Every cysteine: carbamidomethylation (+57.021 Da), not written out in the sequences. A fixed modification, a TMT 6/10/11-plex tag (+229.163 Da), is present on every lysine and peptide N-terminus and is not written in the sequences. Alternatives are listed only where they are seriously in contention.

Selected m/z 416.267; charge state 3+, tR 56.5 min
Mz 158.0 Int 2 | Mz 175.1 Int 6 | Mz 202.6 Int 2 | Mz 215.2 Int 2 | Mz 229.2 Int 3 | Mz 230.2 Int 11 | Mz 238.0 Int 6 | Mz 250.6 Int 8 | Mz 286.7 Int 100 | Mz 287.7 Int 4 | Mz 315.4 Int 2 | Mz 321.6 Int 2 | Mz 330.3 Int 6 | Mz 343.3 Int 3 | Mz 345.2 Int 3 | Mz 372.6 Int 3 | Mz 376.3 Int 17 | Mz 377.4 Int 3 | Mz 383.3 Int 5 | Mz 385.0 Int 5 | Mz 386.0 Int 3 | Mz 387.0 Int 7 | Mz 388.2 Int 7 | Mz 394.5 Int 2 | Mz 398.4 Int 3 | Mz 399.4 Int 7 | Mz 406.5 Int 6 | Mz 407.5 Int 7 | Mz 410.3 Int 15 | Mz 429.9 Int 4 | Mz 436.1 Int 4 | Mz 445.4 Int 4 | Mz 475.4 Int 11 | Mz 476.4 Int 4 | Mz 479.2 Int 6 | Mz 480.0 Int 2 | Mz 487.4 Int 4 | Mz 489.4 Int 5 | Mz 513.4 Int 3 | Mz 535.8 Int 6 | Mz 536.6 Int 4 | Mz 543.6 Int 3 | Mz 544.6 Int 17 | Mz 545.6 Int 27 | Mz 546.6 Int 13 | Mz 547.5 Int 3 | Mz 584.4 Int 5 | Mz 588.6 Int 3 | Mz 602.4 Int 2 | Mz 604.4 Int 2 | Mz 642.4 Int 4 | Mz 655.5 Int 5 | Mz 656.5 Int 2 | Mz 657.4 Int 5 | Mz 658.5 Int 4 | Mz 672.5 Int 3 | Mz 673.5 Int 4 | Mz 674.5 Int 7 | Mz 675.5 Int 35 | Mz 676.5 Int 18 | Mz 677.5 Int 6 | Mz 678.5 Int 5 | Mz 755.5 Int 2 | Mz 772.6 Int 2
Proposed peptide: RADSLVK [confident, 99%]
Matched intensity: 43% | Backbone bonds with an ion: 4 of 6 | Protein match: Outer membrane protein (Synpcc7942_0620, Q31QL7) | Position in protein: 73-79 | Species: Synechococcus elongatus | Stretches of unproven order: R1-D3
Fragment annotation: 286.7 is b3²⁺; 376.3 is y1; 377.4 is y1 13C; 410.3 is parent-H2O³⁺; 475.4 is y2; 476.4 is y2 13C; 588.6 is y3; 675.5 is y4; 676.5 is y4 13C

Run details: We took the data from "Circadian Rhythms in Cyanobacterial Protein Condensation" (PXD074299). Sample from Synechococcus elongatus PCC 7942 = FACHB-805. Proteins were subjected to digestion with trypsin. MS instrument: Orbitrap Fusion Lumos | fragmentation: CID. Low-resolution MS/MS; allow 0.5 m/z on fragment masses.